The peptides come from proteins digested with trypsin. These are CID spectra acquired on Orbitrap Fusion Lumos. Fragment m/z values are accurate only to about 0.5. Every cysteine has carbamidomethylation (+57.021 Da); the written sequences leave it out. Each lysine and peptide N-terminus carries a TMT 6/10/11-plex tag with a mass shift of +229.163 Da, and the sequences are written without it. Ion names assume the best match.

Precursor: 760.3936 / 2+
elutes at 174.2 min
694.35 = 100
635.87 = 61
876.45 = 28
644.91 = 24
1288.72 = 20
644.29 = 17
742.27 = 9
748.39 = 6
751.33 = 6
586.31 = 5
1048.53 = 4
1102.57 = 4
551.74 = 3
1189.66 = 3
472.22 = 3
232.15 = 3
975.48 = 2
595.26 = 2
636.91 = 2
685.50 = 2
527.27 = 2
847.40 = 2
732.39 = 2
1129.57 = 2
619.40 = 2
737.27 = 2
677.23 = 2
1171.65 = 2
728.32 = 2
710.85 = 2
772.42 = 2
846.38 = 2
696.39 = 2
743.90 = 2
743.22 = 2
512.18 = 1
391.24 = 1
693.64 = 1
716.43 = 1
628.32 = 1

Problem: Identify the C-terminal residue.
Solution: Asparagine [N].

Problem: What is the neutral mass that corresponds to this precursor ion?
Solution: 1518.773 Da, the result of (m/z minus 1.00728) times 2.

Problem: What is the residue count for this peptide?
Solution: 11 amino acid residues.

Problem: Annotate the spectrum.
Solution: 232.15 (y2 +VN); 644.29 (y6); 1048.53 (y9 +FEQ); 472.22 (b2 +EI); 619.40 (b3 +F); 748.39 (b4 +E); 876.45 (b5 +Q); 1102.57 (b7 +PE); 1189.66 (b8 +S); 1288.72 (b9 +V); 751.33 (parent-H2O++)

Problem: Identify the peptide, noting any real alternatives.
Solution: EIFEQPESVVN
Confidence in the match: 99%

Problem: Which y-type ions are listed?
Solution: y2, y6 and y9.

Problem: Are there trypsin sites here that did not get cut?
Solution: Zero missed sites.

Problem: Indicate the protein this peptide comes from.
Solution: Glutamine--fructose-6-phosphate aminotransferase [isomerizing] 1 (Gfpt1, P82808), residues 328 to 338.

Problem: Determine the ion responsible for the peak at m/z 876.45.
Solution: Identity of m/z 876.45: b5 - the first 5 residues (EIFEQ), charge 1+.